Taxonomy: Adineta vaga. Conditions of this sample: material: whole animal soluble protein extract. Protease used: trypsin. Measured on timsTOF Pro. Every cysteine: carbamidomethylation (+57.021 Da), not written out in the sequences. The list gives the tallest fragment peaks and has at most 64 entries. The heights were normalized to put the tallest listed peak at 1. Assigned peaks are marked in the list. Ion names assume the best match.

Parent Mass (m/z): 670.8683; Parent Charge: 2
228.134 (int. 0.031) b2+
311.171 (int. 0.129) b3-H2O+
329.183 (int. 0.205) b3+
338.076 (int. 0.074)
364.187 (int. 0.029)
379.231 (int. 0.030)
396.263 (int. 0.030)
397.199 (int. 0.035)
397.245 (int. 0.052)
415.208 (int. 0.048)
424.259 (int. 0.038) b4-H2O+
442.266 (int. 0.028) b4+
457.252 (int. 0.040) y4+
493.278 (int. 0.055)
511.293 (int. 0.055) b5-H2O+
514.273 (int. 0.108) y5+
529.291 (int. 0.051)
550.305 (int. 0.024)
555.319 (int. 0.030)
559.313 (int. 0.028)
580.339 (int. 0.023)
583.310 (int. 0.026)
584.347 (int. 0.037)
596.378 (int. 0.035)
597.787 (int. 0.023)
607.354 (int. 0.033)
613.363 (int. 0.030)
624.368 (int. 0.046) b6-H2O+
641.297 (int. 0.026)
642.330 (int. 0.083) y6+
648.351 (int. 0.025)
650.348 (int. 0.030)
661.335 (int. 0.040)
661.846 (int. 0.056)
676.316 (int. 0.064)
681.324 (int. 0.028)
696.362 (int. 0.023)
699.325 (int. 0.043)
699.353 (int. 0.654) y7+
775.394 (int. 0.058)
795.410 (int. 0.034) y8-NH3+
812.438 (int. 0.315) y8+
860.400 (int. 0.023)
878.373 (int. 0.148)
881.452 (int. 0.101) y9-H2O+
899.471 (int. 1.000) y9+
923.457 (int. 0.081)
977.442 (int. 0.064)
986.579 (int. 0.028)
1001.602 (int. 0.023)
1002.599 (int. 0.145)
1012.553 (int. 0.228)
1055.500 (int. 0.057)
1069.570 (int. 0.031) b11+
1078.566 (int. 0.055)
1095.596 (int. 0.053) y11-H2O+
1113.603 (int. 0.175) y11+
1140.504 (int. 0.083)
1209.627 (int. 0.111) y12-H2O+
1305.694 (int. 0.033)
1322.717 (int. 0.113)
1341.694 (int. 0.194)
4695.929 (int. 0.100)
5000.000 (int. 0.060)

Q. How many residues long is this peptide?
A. 13 residues.

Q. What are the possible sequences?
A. LNTISLGQGQGPR, probability 0.99

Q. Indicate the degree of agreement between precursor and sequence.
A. Theoretical m/z = 670.8677, thus error = +0.9 ppm.

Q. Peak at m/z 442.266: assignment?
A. m/z 442.266 is due to b4+, that is, the first 4 residues (LNTI), charge 1+.